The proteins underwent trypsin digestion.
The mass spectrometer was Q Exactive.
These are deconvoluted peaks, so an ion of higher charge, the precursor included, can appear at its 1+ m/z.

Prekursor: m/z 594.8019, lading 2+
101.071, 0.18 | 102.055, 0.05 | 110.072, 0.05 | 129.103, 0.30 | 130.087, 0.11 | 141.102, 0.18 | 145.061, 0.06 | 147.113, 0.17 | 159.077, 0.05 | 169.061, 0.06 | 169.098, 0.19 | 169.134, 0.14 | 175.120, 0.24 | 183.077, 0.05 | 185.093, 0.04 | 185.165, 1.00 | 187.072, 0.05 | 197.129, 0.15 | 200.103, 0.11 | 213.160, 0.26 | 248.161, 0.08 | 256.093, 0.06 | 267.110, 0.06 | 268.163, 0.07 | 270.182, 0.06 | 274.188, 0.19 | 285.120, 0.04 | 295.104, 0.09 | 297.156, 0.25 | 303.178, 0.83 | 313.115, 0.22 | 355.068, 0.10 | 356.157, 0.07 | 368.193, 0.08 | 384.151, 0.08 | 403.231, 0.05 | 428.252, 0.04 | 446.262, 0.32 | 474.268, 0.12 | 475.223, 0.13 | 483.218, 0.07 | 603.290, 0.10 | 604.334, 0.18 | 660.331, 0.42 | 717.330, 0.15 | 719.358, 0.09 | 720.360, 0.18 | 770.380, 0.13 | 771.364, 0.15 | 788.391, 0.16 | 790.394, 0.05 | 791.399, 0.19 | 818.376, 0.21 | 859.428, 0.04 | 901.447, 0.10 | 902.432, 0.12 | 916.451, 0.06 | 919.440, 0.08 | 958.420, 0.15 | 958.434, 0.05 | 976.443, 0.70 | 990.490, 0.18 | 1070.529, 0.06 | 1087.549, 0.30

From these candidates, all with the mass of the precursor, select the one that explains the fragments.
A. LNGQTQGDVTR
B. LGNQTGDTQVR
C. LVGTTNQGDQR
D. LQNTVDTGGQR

LVGTTNQGDQR, choice C.

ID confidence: 99%
Interpreted peaks: imm. Q = 101.071, y1+ = 175.120, a2+ = 185.165, b2+ = 213.160, b3+ = 270.182, y2+ = 303.178, y4+ = 475.223, y5+ = 603.290, y6+ = 717.330, y7+ = 818.376, y9-H2O+ = 958.434, y9+ = 976.443